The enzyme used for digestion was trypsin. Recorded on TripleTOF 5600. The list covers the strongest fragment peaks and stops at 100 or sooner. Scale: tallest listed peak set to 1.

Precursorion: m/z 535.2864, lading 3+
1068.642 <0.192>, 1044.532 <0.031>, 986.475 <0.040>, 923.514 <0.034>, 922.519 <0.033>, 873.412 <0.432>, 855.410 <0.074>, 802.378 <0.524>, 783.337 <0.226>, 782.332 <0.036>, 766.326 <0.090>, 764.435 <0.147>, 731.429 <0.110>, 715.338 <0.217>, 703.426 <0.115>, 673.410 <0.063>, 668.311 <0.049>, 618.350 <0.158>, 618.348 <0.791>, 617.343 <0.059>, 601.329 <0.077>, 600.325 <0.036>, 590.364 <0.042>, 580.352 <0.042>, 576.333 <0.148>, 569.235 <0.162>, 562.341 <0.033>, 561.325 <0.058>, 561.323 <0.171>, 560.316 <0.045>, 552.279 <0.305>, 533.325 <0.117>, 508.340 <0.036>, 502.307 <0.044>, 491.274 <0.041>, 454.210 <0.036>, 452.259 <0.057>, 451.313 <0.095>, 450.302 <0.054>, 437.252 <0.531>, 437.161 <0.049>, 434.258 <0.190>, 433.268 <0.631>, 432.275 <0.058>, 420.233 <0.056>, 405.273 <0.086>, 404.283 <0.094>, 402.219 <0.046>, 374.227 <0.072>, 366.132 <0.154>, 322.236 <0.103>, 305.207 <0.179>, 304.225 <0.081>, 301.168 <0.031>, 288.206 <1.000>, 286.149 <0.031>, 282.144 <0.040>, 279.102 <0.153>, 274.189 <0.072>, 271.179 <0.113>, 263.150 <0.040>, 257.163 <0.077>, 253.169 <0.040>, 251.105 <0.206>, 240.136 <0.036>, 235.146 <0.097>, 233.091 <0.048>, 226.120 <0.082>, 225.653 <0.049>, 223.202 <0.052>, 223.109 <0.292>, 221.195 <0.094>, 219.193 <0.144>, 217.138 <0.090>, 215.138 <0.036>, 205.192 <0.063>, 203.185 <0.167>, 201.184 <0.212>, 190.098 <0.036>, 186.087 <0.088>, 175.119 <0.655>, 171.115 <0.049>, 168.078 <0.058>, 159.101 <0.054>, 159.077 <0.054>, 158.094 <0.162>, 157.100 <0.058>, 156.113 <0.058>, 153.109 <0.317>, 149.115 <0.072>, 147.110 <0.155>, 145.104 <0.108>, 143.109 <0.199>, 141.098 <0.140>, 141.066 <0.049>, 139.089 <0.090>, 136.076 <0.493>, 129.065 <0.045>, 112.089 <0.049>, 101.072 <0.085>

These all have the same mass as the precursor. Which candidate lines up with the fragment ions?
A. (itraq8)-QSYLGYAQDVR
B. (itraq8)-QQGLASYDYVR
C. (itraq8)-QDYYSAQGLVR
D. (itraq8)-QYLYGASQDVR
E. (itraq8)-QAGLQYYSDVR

Selected: B, (itraq8)-QQGLASYDYVR. Ion types: b and y; matched: 3 for A, 12 for B, 3 for C, 3 for D and 5 for E.

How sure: almost certain, 99%
Peak annotations: 175.12 (y1+); 433.27 (b1+); 437.25 (y3+); 802.38 (y6+); 136.08 (imm. Y); 873.41 (y7+); 552.28 (y4+); 715.34 (y5+); 158.09 (y1-NH3+); 618.35 (b3+); 366.13 (int(SYD)); 533.33 (a2+); 731.43 (b4+); 405.27 (a1+); 101.07 (imm. Q); 257.16 (y2-NH3+); 601.33 (b3-NH3+); 855.41 (y7-H2O+); 274.19 (y2+); 561.33 (b2+); 590.36 (a3+); 986.48 (y8+)